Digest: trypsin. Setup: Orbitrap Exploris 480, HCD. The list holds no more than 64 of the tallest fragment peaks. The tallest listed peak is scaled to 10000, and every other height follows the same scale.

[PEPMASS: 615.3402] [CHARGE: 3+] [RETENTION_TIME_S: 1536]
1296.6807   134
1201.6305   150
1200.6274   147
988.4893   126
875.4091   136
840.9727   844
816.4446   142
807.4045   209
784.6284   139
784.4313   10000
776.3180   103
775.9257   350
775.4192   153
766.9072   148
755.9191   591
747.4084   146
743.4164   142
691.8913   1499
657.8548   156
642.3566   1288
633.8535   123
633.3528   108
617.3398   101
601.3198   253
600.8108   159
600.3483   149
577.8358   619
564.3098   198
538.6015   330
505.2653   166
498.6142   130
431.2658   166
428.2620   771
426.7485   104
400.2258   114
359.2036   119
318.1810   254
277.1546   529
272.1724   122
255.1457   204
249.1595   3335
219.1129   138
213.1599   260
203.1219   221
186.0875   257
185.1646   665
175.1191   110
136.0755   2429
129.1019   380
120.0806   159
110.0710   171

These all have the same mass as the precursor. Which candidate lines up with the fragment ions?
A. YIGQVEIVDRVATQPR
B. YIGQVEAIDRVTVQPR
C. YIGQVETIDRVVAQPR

B, YIGQVEAIDRVTVQPR. Matched b and y ion counts: 10 for A, 12 for B and 10 for C.

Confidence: very high
Marked peaks: y1 = 175.1191, y2 = 272.1724, y3 = 400.2258, y5 = 600.3483, y7++ = 428.2620, y10++ = 577.8358, y11++ = 642.3566, y12++ = 691.8913, y13++ = 755.9191, y14++ = 784.4313, y15++ = 840.9727, b2 = 277.1546, y2-NH3 = 255.1457, y11-H2O++ = 633.3528, y13-NH3++ = 747.4084, y14-H2O++ = 775.4192, y14-NH3++ = 775.9257, a2 = 249.1595, int GQ = 186.0875, imm Y = 136.0755, y11-H2O++ 13C = 633.8535